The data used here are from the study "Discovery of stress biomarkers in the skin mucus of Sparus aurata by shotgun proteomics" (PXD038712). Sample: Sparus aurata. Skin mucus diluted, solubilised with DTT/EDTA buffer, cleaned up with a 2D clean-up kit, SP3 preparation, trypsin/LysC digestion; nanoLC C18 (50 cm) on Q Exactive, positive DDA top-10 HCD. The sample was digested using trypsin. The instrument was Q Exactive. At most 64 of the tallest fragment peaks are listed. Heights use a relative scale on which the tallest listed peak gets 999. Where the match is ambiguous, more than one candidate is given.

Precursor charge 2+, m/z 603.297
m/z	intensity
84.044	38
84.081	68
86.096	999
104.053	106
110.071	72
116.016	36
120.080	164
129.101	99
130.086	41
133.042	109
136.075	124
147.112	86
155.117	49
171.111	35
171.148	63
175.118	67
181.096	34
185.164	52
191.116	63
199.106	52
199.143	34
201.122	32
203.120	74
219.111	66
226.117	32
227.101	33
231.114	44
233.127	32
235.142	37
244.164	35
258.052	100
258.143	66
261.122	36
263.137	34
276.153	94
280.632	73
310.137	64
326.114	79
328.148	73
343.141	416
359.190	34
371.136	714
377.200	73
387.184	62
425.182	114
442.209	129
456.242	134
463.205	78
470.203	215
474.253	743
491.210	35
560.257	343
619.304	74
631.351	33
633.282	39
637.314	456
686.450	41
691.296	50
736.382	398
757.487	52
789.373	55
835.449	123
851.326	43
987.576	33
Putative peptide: C(+57.02)N(-17.03)LVVYPTEK (confidence 0.70)
Neutral mass: 1204.579 Da
Marked peaks: 86.10 [Imm-L/I] | 474.25 [y4] | 371.14 [b3] | 637.31 [y5] | 343.14 [a3] | 736.38 [y6] | 470.20 [b4] | 456.24 [y4-H2O] | 442.21 [a4] | 136.08 [Imm-Y] | 835.45 [y7] | 133.04 [a1] | 258.05 [b2] | 129.10 [y1-H2O] | 276.15 [y2] | 147.11 [y1] | 619.30 [y5-H2O] | 377.20 [y3] | 328.15 [int(PTE)] | 84.08 [Imm-K-NH3] | 258.14 [y2-H2O] | 310.14 [int(PTE-H2O)] | 171.15 [int(VV-CO)] | 199.11 [int(PT)] | 130.09 [y1-NH3] | 84.04 [Imm-E-H2O] | 235.14 [int(VY-CO)] | 261.12 [int(YP)] | 171.11 [int(PT-CO)] | 491.21 [int(YPTE)] | 181.10 [int(PT-H2O)] | 199.14 [int(VV)] | 263.14 [int(VY)] | 359.19 [y3-H2O] | 233.13 [int(YP-CO)]